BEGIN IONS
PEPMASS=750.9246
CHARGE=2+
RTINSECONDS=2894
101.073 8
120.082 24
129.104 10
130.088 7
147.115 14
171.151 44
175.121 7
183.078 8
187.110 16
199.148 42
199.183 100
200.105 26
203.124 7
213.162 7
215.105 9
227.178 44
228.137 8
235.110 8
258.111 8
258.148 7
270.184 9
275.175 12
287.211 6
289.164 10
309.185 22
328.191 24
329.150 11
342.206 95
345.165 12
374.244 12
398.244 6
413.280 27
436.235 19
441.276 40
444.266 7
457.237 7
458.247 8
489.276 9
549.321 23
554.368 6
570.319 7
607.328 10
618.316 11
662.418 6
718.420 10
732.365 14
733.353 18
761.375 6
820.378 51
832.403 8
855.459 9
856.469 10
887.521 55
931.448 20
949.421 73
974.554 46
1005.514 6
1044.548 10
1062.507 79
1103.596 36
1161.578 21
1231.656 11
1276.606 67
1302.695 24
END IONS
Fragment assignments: y1 (175.121) | y2 (289.164) | y3 (436.235) | y4 (549.321) | y7 (887.521) | y7++ (444.266) | y8 (974.554) | y9 (1103.596) | y10 (1231.656) | y11 (1302.695) | b2 (199.148) | b3 (270.184) | b4 (398.244) | y10-H2O++ (607.328) | a2 (171.151) | internal AQE (329.150) | Q immonium (101.073) | F immonium (120.082)
First choice: VVAQESPQILFNR [0.99]
Modified residues: none
Formula: C67H109N19O20
Cleavages seen: 9 of 12
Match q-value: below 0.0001

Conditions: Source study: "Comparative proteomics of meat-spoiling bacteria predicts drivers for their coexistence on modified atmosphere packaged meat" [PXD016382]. Sample details: material: bacterial cells; medium: meat simulation medium; time: exponential growth phase. The protease here was trypsin. Note that the data were acquired on Q Exactive HF-X with HCD fragmentation.